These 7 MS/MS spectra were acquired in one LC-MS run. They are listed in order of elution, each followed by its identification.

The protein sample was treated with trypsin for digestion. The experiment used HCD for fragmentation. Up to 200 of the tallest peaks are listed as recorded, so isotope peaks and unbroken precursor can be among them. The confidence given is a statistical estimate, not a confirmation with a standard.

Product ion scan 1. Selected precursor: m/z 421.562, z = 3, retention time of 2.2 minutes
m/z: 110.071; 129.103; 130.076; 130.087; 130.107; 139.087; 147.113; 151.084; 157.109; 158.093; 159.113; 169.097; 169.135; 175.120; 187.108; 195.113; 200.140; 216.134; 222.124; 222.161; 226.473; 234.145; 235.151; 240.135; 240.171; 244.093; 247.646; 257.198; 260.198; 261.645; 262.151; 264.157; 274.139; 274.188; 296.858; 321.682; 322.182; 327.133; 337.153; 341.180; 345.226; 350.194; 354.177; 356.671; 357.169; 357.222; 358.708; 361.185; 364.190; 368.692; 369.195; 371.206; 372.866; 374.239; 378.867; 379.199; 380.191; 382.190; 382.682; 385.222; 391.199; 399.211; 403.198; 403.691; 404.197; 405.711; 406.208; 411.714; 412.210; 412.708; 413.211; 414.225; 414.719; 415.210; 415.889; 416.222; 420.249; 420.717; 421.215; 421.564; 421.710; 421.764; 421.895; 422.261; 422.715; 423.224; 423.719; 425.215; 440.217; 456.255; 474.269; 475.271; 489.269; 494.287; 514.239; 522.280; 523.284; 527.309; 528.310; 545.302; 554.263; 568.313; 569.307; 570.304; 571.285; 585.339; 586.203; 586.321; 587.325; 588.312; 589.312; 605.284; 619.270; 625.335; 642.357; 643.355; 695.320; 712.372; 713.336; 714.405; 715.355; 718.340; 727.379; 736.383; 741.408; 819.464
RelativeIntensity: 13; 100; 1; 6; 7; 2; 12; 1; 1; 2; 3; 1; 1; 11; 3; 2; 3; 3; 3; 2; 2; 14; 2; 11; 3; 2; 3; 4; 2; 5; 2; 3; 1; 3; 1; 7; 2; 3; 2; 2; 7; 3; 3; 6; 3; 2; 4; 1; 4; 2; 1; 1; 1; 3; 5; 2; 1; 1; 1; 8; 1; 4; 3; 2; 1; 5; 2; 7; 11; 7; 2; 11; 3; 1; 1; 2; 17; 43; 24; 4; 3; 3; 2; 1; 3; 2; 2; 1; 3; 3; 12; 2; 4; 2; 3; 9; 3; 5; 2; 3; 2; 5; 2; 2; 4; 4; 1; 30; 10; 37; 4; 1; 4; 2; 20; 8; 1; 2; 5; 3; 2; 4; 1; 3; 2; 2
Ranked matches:
1) RVEHVDHSRK | 0.85
Assignments:
Imm-H	110.071
y1-H2O	129.103
y1-NH3	130.087
y1-H2O 13C	130.107
y1	147.113
b4(2+)	261.645
y4(2+)	264.157
a3	357.222
b6(2+)	368.692
b6(2+) 13C	369.195
y6(2+)	371.206
b3	385.222
parent-NH3(3+)	415.889
parent-NH3(3+) 13C	416.222
parent(3+)	421.564
parent(3+) 13C	421.895
a4	494.287
b4	522.280
b4 13C	523.284
y4	527.309
y4 13C	528.310
b6	736.383
y6	741.408

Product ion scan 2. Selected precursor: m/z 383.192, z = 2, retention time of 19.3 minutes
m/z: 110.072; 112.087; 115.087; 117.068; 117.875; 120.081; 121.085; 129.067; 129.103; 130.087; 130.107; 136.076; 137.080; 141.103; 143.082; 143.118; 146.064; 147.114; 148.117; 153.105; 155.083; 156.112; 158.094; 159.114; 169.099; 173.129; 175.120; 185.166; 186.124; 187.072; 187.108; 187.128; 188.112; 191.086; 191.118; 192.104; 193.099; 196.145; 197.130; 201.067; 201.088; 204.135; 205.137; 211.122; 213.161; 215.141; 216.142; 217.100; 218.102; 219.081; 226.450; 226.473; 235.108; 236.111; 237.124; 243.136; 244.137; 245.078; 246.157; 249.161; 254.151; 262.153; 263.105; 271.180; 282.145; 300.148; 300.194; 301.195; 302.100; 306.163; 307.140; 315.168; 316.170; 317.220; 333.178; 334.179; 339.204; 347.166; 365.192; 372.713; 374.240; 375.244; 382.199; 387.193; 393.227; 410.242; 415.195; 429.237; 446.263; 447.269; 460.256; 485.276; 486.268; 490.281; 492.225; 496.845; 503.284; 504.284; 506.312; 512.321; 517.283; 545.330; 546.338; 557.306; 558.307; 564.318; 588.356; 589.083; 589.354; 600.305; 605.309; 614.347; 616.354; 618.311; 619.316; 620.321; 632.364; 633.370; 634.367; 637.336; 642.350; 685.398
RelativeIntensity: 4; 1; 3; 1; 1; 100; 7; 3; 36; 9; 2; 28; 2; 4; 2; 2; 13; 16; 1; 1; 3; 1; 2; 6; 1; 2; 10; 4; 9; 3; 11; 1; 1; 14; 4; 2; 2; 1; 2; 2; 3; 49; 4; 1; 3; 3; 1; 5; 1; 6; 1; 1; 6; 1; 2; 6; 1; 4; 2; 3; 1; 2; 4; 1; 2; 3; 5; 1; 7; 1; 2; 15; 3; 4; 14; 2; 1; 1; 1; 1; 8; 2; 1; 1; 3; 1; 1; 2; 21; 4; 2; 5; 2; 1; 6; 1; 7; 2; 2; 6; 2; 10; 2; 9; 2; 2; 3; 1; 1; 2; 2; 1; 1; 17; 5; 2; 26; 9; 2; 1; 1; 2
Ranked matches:
1) FDEGLGK | 0.99
Assignments:
Imm-F	120.081
Imm-F 13C	121.085
y1-H2O	129.103
y1-NH3	130.087
y1-H2O 13C	130.107
y1	147.114
y1 13C	148.117
y2-H2O	186.124
int EG	187.072
y2-NH3	187.108
y2-H2O 13C	187.128
y2-NH3 13C	188.112
y2	204.135
y2 13C	205.137
a2	235.108
a2 13C	236.111
int DE	245.078
b2	263.105
y3-NH3	300.194
y3-NH3 13C	301.195
int DEG	302.100
y3	317.220
y4	374.240
y4 13C	375.244
y5-H2O	485.276
y5	503.284
y5 13C	504.284
y6-H2O	600.305
y6	618.311
y6 13C	619.316
y6 13C2	620.321

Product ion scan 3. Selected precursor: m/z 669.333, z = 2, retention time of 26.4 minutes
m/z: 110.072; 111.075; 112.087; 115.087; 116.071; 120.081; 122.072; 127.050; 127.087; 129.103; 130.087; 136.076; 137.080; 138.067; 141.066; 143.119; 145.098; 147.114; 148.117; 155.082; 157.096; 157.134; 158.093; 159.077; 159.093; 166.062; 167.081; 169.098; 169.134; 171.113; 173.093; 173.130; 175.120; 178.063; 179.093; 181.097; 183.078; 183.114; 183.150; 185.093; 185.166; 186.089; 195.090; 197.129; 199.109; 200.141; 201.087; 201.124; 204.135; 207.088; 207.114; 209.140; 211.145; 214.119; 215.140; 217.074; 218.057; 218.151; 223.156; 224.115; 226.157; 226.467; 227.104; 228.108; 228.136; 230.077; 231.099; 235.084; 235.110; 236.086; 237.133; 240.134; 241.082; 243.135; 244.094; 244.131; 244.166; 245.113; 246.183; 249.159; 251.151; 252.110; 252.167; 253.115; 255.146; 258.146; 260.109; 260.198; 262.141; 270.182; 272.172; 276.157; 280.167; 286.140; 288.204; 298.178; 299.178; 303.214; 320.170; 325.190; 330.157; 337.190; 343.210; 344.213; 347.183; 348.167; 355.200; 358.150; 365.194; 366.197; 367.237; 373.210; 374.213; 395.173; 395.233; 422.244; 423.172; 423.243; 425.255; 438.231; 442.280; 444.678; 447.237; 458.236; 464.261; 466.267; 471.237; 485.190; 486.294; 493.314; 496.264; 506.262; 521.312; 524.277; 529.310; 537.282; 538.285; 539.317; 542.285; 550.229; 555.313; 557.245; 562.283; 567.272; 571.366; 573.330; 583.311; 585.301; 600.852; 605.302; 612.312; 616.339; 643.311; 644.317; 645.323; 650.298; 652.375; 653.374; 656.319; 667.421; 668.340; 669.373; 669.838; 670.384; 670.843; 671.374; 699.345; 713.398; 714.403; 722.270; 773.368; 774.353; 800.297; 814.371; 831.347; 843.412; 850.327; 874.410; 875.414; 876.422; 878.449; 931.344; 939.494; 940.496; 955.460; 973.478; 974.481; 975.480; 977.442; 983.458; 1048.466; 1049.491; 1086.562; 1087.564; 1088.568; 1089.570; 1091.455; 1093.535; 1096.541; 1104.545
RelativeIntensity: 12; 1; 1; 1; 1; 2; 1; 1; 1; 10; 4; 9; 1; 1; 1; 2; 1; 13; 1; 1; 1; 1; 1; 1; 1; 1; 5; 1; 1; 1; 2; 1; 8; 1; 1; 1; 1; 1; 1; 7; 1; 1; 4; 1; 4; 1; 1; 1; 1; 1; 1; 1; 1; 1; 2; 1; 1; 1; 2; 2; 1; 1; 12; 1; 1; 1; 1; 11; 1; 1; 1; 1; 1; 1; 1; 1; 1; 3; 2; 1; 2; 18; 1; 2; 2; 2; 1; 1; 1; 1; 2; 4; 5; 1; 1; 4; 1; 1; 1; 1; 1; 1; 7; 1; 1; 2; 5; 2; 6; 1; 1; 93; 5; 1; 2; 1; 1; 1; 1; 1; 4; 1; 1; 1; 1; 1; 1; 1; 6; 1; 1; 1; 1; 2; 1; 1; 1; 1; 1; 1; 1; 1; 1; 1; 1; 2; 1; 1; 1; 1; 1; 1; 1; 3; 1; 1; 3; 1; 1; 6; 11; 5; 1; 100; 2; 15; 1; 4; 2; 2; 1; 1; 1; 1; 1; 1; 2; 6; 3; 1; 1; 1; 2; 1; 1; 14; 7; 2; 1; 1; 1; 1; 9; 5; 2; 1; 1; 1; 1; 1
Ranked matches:
1) NHIVTEWDAPR | 0.99
Assignments:
Imm-H	110.072
Imm-H 13C	111.075
Imm-R-NH3	112.087
y1-NH3	158.093
Imm-W	159.093
y1	175.120
a2	224.115
b2-NH3	235.084
b2-NH3 13C	236.086
b2	252.110
b2 13C	253.115
y2-NH3	255.146
y2	272.172
y3	343.210
y3 13C	344.213
b3-H2O	347.183
b3-NH3	348.167
b3	365.194
b3 13C	366.197
b4-NH3	447.237
y4	458.236
b4	464.261
y10(2+)	612.312
y5	644.317
y5 13C	645.323
y6	773.368
y7	874.410
y7 13C	875.414
y7 13C2	876.422
y8-H2O	955.460
y8	973.478
y8 13C	974.481
y8 13C2	975.480
b8-H2O	977.442
y9	1086.562
y9 13C	1087.564
y9 13C2	1088.568
y9 13C3	1089.570

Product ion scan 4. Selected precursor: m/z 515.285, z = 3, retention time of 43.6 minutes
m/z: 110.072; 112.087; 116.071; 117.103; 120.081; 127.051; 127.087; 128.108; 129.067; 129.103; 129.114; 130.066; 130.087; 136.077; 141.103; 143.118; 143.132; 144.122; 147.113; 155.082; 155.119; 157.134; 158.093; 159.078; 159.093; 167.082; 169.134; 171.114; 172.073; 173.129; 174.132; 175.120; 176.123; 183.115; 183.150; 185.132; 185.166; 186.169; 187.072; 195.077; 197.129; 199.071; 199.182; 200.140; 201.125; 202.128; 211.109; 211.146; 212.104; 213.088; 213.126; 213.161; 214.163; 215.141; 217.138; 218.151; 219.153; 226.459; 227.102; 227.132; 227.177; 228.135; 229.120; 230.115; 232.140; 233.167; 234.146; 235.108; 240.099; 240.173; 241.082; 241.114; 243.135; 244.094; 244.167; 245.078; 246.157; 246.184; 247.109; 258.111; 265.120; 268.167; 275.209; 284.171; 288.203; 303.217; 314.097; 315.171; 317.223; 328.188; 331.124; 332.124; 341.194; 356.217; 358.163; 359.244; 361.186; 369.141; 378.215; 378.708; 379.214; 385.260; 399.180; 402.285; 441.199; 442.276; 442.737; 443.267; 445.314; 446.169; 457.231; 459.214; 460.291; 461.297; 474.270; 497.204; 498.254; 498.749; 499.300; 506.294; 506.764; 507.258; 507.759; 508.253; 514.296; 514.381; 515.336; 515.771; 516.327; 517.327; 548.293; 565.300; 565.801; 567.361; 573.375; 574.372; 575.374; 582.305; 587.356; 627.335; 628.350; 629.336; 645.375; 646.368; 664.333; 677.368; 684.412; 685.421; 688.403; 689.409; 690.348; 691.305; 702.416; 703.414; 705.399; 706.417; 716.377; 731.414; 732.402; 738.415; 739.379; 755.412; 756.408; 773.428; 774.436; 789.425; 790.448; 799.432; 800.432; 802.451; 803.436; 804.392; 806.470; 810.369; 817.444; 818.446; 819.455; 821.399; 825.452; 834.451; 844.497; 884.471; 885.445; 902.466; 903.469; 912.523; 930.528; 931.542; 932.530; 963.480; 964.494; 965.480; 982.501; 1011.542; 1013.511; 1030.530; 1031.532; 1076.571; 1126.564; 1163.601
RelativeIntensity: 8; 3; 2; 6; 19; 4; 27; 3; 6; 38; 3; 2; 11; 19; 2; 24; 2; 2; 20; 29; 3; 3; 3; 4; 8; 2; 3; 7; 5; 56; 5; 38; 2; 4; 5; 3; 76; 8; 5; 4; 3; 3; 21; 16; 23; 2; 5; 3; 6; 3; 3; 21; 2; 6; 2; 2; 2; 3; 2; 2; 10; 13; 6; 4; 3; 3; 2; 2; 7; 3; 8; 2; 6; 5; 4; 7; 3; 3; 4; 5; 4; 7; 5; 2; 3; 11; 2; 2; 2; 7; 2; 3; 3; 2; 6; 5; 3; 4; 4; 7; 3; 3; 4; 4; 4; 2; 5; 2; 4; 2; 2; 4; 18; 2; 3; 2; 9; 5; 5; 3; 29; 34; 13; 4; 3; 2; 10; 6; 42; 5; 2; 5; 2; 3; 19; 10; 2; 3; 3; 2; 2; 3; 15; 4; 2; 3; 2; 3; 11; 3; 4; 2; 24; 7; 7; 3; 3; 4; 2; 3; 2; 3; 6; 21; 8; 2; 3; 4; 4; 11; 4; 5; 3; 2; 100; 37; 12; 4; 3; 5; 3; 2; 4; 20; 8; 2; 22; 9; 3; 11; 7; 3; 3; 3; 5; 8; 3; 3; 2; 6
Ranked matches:
1) GPLLSIEEMEAVKK | 0.90
Assignments:
a2	127.087
y1-H2O	129.103
y1-NH3	130.087
y1	147.113
b2	155.082
a3	240.173
b3	268.167
y2	275.209
y4	445.314
y10(2+)	582.305
y6	705.399
y7	834.451
y8	963.480
y9	1076.571
y10	1163.601

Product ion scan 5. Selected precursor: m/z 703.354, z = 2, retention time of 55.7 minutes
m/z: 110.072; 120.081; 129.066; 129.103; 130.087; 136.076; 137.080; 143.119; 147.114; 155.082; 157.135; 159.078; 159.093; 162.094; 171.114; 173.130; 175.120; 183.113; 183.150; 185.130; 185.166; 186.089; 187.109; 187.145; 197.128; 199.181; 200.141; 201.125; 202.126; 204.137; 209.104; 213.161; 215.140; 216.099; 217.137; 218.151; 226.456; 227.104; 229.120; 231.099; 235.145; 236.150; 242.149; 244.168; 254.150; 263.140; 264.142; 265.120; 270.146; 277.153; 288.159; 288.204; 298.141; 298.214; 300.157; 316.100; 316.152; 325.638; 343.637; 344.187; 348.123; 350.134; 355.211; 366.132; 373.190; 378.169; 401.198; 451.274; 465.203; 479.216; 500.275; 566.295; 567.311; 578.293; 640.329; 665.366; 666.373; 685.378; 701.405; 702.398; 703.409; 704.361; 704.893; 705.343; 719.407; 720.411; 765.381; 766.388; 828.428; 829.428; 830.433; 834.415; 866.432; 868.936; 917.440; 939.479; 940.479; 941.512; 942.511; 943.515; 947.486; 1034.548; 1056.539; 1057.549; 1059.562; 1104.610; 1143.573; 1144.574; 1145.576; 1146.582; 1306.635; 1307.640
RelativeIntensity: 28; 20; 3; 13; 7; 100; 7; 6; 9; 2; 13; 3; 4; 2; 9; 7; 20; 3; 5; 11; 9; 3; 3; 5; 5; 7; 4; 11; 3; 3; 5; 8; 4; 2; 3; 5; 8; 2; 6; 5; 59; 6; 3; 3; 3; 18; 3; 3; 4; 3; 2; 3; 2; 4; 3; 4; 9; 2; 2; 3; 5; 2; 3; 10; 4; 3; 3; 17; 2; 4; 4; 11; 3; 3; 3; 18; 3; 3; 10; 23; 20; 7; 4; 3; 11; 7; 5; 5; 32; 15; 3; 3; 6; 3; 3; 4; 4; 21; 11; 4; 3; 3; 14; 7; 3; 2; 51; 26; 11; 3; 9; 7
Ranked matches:
1) VYSDLYVDYLR | 0.99
Assignments:
Imm-Y	136.076
Imm-Y 13C	137.080
y1	175.120
int DL-CO	201.125
int DL-CO 13C	202.126
int DL	229.120
a2	235.145
a2 13C	236.150
b2	263.140
b2 13C	264.142
int LY	277.153
y2	288.204
int SDL-H2O	298.141
int SDL	316.152
int YSD-H2O	348.123
int YSD	366.132
int YVD	378.169
b4	465.203
int YSDL	479.216
y4	566.295
y5	665.366
y5 13C	666.373
y6	828.428
y6 13C	829.428
y6 13C2	830.433
y7	941.512
y7 13C	942.511
y7 13C2	943.515
y8	1056.539
y8 13C	1057.549
y9	1143.573
y9 13C	1144.574
y9 13C2	1145.576
y9 13C3	1146.582
y10	1306.635
y10 13C	1307.640

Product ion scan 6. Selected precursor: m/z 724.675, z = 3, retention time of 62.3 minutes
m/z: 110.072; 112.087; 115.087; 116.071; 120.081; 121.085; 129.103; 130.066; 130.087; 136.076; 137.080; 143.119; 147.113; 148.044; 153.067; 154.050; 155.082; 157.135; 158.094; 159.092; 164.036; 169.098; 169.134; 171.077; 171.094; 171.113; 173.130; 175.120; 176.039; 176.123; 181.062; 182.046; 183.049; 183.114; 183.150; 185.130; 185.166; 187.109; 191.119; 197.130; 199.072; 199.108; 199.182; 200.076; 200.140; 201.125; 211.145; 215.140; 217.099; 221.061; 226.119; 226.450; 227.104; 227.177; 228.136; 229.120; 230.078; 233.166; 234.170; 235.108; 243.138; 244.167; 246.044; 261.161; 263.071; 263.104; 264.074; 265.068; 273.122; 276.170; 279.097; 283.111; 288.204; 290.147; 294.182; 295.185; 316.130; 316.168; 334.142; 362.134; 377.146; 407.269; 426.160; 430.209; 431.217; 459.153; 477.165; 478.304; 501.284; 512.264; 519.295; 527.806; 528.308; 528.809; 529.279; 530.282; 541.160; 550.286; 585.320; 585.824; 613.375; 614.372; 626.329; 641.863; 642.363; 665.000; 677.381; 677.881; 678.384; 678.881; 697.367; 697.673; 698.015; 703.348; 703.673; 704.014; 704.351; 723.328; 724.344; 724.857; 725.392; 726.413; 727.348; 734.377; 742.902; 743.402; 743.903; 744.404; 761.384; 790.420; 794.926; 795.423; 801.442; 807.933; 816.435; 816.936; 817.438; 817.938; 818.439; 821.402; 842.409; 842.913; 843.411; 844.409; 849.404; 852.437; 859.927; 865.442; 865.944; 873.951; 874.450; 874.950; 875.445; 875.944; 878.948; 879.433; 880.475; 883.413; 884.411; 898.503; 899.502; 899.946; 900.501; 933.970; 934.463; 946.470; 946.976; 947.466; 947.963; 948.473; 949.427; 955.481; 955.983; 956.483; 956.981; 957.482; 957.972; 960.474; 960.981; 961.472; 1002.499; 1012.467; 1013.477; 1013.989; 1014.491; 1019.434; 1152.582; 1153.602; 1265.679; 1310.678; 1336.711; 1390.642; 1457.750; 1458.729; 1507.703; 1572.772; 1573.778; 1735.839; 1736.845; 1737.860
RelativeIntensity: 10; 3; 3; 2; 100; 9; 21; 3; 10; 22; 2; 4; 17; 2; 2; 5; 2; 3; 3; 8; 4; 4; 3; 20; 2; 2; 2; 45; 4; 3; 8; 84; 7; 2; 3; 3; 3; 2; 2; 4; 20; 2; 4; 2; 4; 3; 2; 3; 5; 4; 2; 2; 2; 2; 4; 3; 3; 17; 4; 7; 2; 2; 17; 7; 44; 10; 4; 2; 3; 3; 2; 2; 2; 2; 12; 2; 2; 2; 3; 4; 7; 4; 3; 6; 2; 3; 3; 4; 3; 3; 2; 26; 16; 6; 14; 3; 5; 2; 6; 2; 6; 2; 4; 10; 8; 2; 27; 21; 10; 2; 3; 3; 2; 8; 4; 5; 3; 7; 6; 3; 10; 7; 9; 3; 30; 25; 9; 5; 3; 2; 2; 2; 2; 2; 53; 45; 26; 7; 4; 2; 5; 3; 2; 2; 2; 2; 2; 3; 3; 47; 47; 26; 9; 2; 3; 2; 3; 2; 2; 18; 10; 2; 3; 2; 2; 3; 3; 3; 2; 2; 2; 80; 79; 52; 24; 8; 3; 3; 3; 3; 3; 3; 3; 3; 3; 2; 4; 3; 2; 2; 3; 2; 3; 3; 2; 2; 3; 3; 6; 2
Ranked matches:
1) DM[Oxidation]YDFMALDRPSTPLIDR | 0.99
Assignments:
Imm-R-NH3	112.087
Imm-F	120.081
Imm-F 13C	121.085
Imm-Y	136.076
Imm-Y 13C	137.080
int AL-CO	157.135
y1-NH3	158.094
int TP-CO	171.113
y1	175.120
y1 13C	176.123
int PL-CO	183.150
int AL	185.130
b2-CH4SO	199.072
int TP	199.108
int LI-CO	199.182
b2-CH4SO 13C	200.076
int LD-CO	201.125
int PL	211.145
int LI	227.177
int LD	229.120
int DF-CO	235.108
b2	263.071
int DF	263.104
b2 13C	264.074
y2-NH3	273.122
int YD	279.097
y2	290.147
int MAL	316.168
b3-CH4SO	362.134
b4-CH4SO	477.165
y9-NH3(2+)	519.295
y9(2+)	527.806
y9(2+) 13C	528.308
y9(2+) 13C2	528.809
b4	541.160
y10(2+)	585.320
y10(2+) 13C	585.824
y5	613.375
y11(2+)	641.863
y11(2+) 13C	642.363
y12(2+)	677.381
y12(2+) 13C	677.881
y12(2+) 13C2	678.384
y12(2+) 13C3	678.881
parent-CH4SO(3+)	703.348
y13(2+)	742.902
y13(2+) 13C	743.402
y13(2+) 13C2	743.903
y13(2+) 13C3	744.404
y14(2+)	816.435
y14(2+) 13C	816.936
y14(2+) 13C2	817.438
y14(2+) 13C3	817.938
y15-NH3(2+)	865.442
y15-NH3(2+) 13C	865.944
y15(2+)	873.951
y15(2+) 13C	874.450
y15(2+) 13C2	874.950
y15(2+) 13C3	875.445
y8	898.503
y8 13C	899.502
y8 13C2	900.501
y16-H2O(2+)	946.470
y16-H2O(2+) 13C	946.976
y16(2+)	955.481
y16(2+) 13C	955.983
y16(2+) 13C2	956.483
y16(2+) 13C3	956.981

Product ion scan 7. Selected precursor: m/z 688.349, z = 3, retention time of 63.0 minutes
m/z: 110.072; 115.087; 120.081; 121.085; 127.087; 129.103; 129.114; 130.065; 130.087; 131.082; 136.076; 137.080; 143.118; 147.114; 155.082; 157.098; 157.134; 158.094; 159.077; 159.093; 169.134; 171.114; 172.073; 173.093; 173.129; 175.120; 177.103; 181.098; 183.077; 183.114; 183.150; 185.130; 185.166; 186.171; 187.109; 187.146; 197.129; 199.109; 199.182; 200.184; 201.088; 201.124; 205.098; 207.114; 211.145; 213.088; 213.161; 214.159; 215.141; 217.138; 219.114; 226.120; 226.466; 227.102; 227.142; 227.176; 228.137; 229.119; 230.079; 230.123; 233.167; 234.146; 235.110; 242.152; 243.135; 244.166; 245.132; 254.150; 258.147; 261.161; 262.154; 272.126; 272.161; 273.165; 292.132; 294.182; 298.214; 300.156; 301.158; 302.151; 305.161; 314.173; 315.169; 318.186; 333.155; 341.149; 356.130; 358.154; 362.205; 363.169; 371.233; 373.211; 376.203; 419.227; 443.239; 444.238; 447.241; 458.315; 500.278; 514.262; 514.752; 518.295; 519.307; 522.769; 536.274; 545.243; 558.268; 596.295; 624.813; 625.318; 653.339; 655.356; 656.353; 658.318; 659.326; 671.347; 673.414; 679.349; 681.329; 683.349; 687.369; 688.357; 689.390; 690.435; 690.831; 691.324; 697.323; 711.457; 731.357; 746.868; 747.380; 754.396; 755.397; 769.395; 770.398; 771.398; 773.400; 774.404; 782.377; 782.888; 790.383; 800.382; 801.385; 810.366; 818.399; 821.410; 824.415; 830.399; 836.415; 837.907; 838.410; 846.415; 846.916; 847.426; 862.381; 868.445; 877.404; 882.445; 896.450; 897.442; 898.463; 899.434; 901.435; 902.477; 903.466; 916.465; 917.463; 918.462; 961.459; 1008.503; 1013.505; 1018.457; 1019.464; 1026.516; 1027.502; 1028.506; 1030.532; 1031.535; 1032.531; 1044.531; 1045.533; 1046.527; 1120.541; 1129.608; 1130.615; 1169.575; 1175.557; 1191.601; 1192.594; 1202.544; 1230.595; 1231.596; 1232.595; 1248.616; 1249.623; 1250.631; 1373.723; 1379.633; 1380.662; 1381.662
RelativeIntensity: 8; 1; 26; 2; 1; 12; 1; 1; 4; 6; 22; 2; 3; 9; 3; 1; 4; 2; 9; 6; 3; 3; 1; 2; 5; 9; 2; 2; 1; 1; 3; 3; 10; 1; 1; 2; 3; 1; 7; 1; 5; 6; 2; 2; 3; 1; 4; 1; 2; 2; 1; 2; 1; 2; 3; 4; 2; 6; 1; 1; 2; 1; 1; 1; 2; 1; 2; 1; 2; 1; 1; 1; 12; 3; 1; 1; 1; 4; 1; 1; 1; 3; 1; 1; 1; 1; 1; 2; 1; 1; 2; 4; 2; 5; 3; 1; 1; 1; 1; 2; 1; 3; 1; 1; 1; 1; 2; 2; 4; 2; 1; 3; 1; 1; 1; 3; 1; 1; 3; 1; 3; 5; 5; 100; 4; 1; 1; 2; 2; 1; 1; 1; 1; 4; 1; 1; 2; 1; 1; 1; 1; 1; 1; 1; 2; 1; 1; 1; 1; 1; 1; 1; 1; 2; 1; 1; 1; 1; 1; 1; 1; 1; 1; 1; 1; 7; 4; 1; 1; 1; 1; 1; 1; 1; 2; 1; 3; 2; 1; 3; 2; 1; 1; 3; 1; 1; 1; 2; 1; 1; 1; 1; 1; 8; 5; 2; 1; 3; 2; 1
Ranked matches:
1) SALVEALMGFQFNHVGGGTK | 0.99
Assignments:
Imm-H	110.072
Imm-F	120.081
Imm-F 13C	121.085
y1-H2O	129.103
y1-NH3	130.087
a2	131.082
y1	147.114
b2	159.077
int GGG	172.073
y4-NH3(2+)	173.093
a3	244.166
b3-H2O	254.150
b3	272.161
b3 13C	273.165
int VEA	300.156
int VEA 13C	301.158
int EAL	314.173
int GFQ	333.155
y4	362.205
b4	371.233
y8-H2O(2+)	376.203
y5	419.227
b5	500.278
y10-NH3(2+)	514.262
y6	518.295
y10(2+)	522.769
y11(2+)	596.295
y12(2+)	624.813
y12(2+) 13C	625.318
y7	655.356
y13-H2O(2+)	681.329
parent(3+)	688.357
y14(2+)	746.868
y8	769.395
y8 13C	770.398
y8 13C2	771.398
y15-H2O(2+)	773.400
y16-H2O(2+)	837.907
y16-H2O(2+) 13C	838.410
y17(2+)	896.450
y9-H2O	898.463
y9-NH3	899.434
y9	916.465
y9 13C	917.463
y9 13C2	918.462
y10-H2O	1026.516
y10-NH3	1027.502
y10-NH3 13C	1028.506
y10	1044.531
y10 13C	1045.533
y10 13C2	1046.527
y11	1191.601
y11 13C	1192.594
y12-H2O	1230.595
y12-H2O 13C	1231.596
y12-H2O 13C2	1232.595
y12	1248.616
y12 13C	1249.623
y12 13C2	1250.631